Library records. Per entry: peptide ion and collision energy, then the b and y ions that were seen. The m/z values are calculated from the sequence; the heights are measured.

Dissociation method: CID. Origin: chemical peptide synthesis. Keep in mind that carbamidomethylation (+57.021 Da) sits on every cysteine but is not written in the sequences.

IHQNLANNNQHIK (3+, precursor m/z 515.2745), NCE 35
147.113 : 0.02 y1
190.108 : 0.01 b3++
199.132 : 0.01 y3++
247.130 : 0.01 b4++
251.150 : 0.40 b2
260.197 : 0.08 y2
263.161 : 0.01 y4++
303.672 : 0.08 b5++
320.182 : 0.03 y5++
339.190 : 0.08 b6++
377.204 : 0.07 y6++
379.209 : 0.09 b3
396.212 : 0.03 b7++
397.256 : 0.09 y3
434.225 : 0.22 y7++
453.233 : 0.05 b8++
469.744 : 0.07 y8++
493.252 : 0.19 b4
510.254 : 0.02 b9++
525.314 : 0.04 y4
526.286 : 0.03 y9++
574.284 : 0.06 b10++
583.307 : 0.18 y10++
606.336 : 0.23 b5
639.357 : 0.55 y5
642.813 : 0.38 b11++
647.337 : 1.00 y11++
677.373 : 0.20 b6
699.355 : 0.41 b12++
715.866 : 0.16 y12++
753.400 : 0.15 y6
791.416 : 0.05 b7
867.443 : 0.27 y7
905.459 : 0.02 b8
938.480 : 0.05 y8
1019.502 : 0.01 b9
1051.564 : 0.01 y9
1147.560 : 0.02 b10

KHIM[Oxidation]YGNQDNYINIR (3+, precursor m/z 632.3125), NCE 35
190.126 : 0.03 b3++
258.169 : 0.06 y4++
266.161 : 0.08 b2
288.203 : 0.11 y2
345.176 : 0.04 b5++
379.245 : 0.19 b3
396.722 : 0.03 y6++
402.246 : 0.61 y3
430.708 : 0.06 b7++
454.235 : 0.05 y7++
494.737 : 0.22 b8++
515.330 : 0.91 y4
518.265 : 0.27 y8++
526.281 : 0.28 b4
552.251 : 0.58 b9++
575.286 : 0.29 y9++
603.797 : 0.51 y10++
609.272 : 0.50 b10++
678.393 : 0.37 y5
685.328 : 0.18 y11++
689.344 : 0.12 b5
690.804 : 1.00 b11++
746.365 : 0.16 b6
747.346 : 0.25 b12++
758.846 : 0.39 y12++
792.436 : 0.40 y6
804.367 : 0.15 b13++
815.388 : 0.14 y13++
860.408 : 0.21 b7
883.918 : 0.05 y14++
907.463 : 0.43 y7
988.467 : 0.15 b8
1035.522 : 0.07 y8
1103.494 : 0.02 b9
1149.565 : 0.02 y9
1206.586 : 0.01 y10
1217.537 : 0.02 b10
1369.650 : 0.01 y11
1380.600 : 0.01 b11

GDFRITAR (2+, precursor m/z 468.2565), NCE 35
173.056 : 0.01 b2
175.119 : 0.01 y1
238.616 : 0.01 b4++
246.156 : 0.01 y2
295.158 : 0.01 b5++
308.698 : 0.01 y5++
320.124 : 0.01 b3
345.682 : 0.01 b6++
347.204 : 0.01 y3
382.232 : 1.00 y6++
439.746 : 0.01 y7++
460.288 : 0.02 y4
476.225 : 0.01 b4
589.309 : 0.01 b5
616.389 : 0.01 y5
690.357 : 0.01 b6
761.394 : 0.01 b7
763.457 : 0.01 y6

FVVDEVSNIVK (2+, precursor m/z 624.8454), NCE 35
246.181 : 0.07 y2
247.144 : 0.48 b2
330.208 : 0.01 y6++
346.213 : 0.14 b3
359.265 : 0.06 y3
394.729 : 0.02 y7++
452.243 : 0.03 y8++
461.239 : 0.12 b4
473.308 : 0.22 y4
501.777 : 0.15 y9++
551.311 : 0.08 y10++
560.340 : 0.52 y5
590.282 : 0.21 b5
659.409 : 0.29 y6
689.350 : 0.17 b6
776.383 : 0.13 b7
788.451 : 0.18 y7
890.425 : 0.03 b8
903.478 : 0.59 y8
1002.547 : 1.00 y9
1003.509 : 0.56 b9
1101.615 : 0.02 y10
1102.578 : 0.24 b10

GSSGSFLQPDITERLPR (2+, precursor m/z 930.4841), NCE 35
272.172 : 0.02 y2
289.114 : 0.01 b4
376.146 : 0.01 b5
385.256 : 0.08 y3
500.283 : 0.02 y8++
523.215 : 0.03 b6
541.357 : 0.17 y4
548.809 : 0.06 y9++
612.838 : 0.02 y10++
636.299 : 0.05 b7
669.380 : 0.05 y11++
670.399 : 0.04 y5
738.360 : 0.01 b14++
742.915 : 0.06 y12++
764.357 : 0.13 b8
771.447 : 0.07 y6
786.431 : 0.07 y13++
814.941 : 0.11 y14++
843.428 : 0.02 b16++
858.457 : 0.10 y15++
861.410 : 0.01 b9
884.531 : 1.00 y7
901.973 : 0.07 y16++
976.437 : 0.09 b10
999.558 : 0.03 y8
1089.521 : 0.03 b11
1096.611 : 0.26 y9
1190.569 : 0.10 b12
1224.670 : 0.03 y10
1319.611 : 0.05 b13
1337.754 : 0.02 y11
1475.713 : 0.08 b14
1484.822 : 0.01 y12
1571.854 : 0.01 y13
1588.797 : 0.08 b15
1628.875 : 0.01 y14
1685.849 : 0.04 b16

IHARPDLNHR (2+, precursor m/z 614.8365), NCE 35
175.119 : 0.02 y1
251.150 : 0.11 b2
312.178 : 0.03 y2
322.187 : 0.04 b3
426.221 : 0.03 y3
478.288 : 0.11 b4
489.765 : 0.10 y8++
527.781 : 0.04 b9++
539.305 : 1.00 y4
558.294 : 0.08 y9++
654.332 : 0.02 y5
690.368 : 0.92 b6
751.385 : 0.12 y6
803.452 : 0.02 b7
917.495 : 0.12 b8
1054.554 : 0.37 b9

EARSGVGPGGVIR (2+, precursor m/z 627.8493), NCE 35
175.119 : 0.01 y1
201.087 : 0.01 b2
288.203 : 0.03 y2
299.687 : 0.01 y6++
300.659 : 0.01 b6++
328.198 : 0.01 y7++
329.169 : 0.01 b7++
357.188 : 0.04 b3
377.696 : 0.01 b8++
387.271 : 0.01 y3
406.206 : 0.01 b9++
406.243 : 0.01 y9++
434.717 : 0.01 b10++
444.220 : 0.03 b4
444.293 : 0.03 y4
484.251 : 0.02 b11++
501.242 : 0.02 b5
501.314 : 0.02 y5
527.809 : 0.04 y11++
563.328 : 1.00 y12++
598.367 : 0.08 y6
600.310 : 0.10 b6
655.389 : 0.21 y7
657.331 : 0.03 b7
754.384 : 0.04 b8
754.457 : 0.04 y8
811.406 : 0.09 b9
811.478 : 0.09 y9
868.427 : 0.03 b10
898.510 : 0.14 y10
967.496 : 0.07 b11
1054.612 : 0.01 y11
1080.580 : 0.10 b12
1125.649 : 0.01 y12

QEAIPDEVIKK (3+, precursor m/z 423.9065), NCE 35
147.113 : 0.02 y1
194.650 : 0.01 y3++
244.184 : 0.03 y4++
258.108 : 0.02 b2
275.208 : 0.01 y2
308.705 : 0.12 y5++
366.219 : 0.02 y6++
388.292 : 0.07 y3
414.745 : 1.00 y7++
442.230 : 0.01 b4
471.287 : 0.07 y8++
487.360 : 0.04 y4
506.806 : 0.25 y9++
539.282 : 0.01 b5
562.303 : 0.03 b10++
571.327 : 0.04 y10++
616.403 : 0.03 y5
654.309 : 0.01 b6
731.430 : 0.01 y6
783.352 : 0.01 b7
828.483 : 0.02 y7
882.420 : 0.01 b8
995.504 : 0.01 b9

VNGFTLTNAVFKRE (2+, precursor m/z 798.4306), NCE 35
271.140 : 0.05 b3
304.162 : 0.10 y2
418.208 : 0.05 b4
432.240 : 0.16 y7++
432.257 : 0.16 y3
519.256 : 0.04 b5
539.306 : 0.06 y9++
579.325 : 0.48 y4
589.830 : 0.11 y10++
632.340 : 0.04 b6
663.364 : 0.18 y11++
678.393 : 0.27 y5
691.875 : 1.00 y12++
724.904 : 0.79 b13++
733.388 : 0.27 b7
748.896 : 0.23 y13++
749.430 : 0.64 y6
847.431 : 0.08 b8
863.473 : 0.42 y7
918.468 : 0.10 b9
964.521 : 0.66 y8
1017.536 : 0.07 b10
1077.605 : 0.42 y9
1164.605 : 0.03 b11
1178.653 : 0.43 y10
1292.700 : 0.01 b12
1325.721 : 0.05 y11
1382.743 : 0.08 y12
1448.801 : 0.03 b13